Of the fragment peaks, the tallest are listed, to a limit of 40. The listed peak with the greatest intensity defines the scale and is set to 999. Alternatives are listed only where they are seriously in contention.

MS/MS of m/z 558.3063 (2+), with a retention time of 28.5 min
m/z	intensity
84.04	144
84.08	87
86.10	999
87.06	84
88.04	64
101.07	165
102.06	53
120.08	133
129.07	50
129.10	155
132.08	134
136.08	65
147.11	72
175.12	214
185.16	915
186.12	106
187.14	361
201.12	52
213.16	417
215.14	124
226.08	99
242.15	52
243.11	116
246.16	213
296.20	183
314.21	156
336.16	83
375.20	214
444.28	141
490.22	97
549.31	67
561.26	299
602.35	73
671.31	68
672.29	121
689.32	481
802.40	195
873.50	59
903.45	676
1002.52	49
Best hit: LVTLQADEAR, 0.99
Mods: none | Chemical formula: C47H82N14O17 | Calculated mass: 1114.5982 Da | Precursor error: -0.2 ppm | Share of listed intensity explained: 82% | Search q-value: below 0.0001 | Source protein: Uncharacterized protein (PTTT1_LOCUS4008, A0A8J9RZM0) | Location: 82-91 | Measured neutral mass: 1114.598 Da | Order taken from the database: none
Fragment ions:
  86.10 immonium L/I
  185.16 a2
  903.45 y8
  689.32 y6
  213.16 b2
  187.14 int(TL-CO)
  561.26 y5
  375.20 y3
  175.12 y1
  246.16 y2
  802.40 y7
  296.20 b3-H2O
  101.07 immonium Q
  314.21 b3
  84.04 immonium E-H2O
  215.14 int(TL)
  672.29 y6-NH3
  490.22 y4
  336.16 y6-H2O++
  671.31 y6-H2O
  88.04 immonium D
  102.06 immonium E
  242.15 int(LQ)
  201.12 int(VT)
  1002.52 y9

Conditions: The origin of the sample is Phaeodactylum tricornutum. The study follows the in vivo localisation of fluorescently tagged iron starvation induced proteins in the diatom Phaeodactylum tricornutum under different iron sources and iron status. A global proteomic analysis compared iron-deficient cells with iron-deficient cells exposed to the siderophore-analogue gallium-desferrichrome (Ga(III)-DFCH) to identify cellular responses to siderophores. The sample: material: cells. Proteolysis was carried out with trypsin. Run on Q Exactive Plus.